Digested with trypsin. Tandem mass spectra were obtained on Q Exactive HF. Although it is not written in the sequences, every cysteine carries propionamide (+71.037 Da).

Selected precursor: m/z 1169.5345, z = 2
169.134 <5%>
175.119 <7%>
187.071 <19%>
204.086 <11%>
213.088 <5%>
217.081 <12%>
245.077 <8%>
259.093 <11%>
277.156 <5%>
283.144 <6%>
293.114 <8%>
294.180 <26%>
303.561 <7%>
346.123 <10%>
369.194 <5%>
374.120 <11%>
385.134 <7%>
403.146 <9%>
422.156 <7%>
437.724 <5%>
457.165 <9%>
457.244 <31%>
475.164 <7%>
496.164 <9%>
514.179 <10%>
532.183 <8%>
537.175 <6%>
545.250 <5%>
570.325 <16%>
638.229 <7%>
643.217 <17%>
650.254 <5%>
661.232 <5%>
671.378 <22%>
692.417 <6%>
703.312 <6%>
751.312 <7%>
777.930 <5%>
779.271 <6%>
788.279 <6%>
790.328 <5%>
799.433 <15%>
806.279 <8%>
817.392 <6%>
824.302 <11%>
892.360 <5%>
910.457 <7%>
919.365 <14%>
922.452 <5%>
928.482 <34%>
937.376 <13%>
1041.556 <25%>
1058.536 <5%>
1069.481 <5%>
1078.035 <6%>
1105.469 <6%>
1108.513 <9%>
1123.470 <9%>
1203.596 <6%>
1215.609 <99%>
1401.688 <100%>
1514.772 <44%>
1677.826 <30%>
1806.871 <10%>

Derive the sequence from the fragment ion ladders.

Charge 2+ and m/z 1169.5345 put the neutral mass of the precursor at 2337.054 Da.

For the y series, read from the C-terminus and start from water plus a proton (19.018):
y2 294.180: +275.162 = a gap, perhaps F + K
y3 457.244: +163.064 = Y
y4 570.325: +113.081 = L/I
y5 671.378: +101.053 = T
y6 799.433: +128.055 = Q
y7 928.482: +129.049 = E
y8 1041.556: +113.074 = L/I
y9 1215.609: +174.053 = C(+71.04)
y10 1401.688: +186.079 = W
y11 1514.772: +113.084 = L/I
y12 1677.826: +163.054 = Y
y13 1806.871: +129.045 = E
Last y -> MH+ (whole peptide): 531.19 = an unresolved gap

Series: b; read from: N-terminus; start: a proton (1.007):
b 187.071: +186.064 = a gap, perhaps W, or A + D, or E + G
b 403.146: +216.075 = a gap, perhaps D + T, or E + S
b 532.183: +129.037 = E
b 661.232: +129.049 = E
b 824.302: +163.070 = Y
b 937.376: +113.074 = L/I
b 1123.470: +186.094 = W

Combined: (186.064 Da)(216.075 Da)EEYLWCLEQTLY(275.162 Da). These steps give only the mass of each gap. Leu and Ile weigh the same, so both are written L.

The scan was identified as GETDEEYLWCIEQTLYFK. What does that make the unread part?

GE weighs 186.064, for the gap of 186.064.
TD weighs 216.075, for the gap of 216.075.
FK weighs 275.163, for the gap of 275.162.
The peptide's calculated mass is 2337.051 Da.

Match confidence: high
Identified fragments:
y10: 1401.69
y9: 1215.61
y11: 1514.77
y7: 928.48
y3: 457.24
y12: 1677.83
y2: 294.18
y8: 1041.56
y5: 671.38
b2: 187.07
b6-H2O: 643.22
y4: 570.33
y6: 799.43
b8-H2O: 919.37
b8: 937.38
internal TD: 217.08
b7: 824.30
internal DEE: 374.12
internal EE: 259.09
b5-H2O: 514.18
internal ETD: 346.12
y13: 1806.87
b9: 1123.47
b4: 403.15
internal EY: 293.11
b7-H2O: 806.28
internal DE: 245.08
b5: 532.18
internal ETDE: 475.16
b4-H2O: 385.13
y7-H2O: 910.46
internal EEY: 422.16
b6: 661.23
y2-NH3: 277.16